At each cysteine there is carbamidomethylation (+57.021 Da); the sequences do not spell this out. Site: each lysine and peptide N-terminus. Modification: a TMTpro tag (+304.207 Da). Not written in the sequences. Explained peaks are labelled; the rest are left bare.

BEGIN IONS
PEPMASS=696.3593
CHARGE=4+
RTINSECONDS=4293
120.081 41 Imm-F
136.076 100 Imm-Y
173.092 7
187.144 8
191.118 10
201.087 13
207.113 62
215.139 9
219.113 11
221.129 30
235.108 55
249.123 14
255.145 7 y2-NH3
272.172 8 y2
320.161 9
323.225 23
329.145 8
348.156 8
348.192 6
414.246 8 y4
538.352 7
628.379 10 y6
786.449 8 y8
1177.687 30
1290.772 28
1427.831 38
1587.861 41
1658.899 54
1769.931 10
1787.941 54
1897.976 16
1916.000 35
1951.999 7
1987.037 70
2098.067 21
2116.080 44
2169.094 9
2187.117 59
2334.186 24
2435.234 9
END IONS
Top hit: YALTFAEAQEACHLSSATIAAPR (weak)
Measured neutral mass: 2781.408 Da

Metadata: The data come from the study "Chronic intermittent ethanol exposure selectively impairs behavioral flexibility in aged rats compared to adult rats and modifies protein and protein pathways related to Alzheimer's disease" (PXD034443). Organism of origin: Rattus norvegicus. Protease used: trypsin. Acquisition instrument: Q Exactive HF.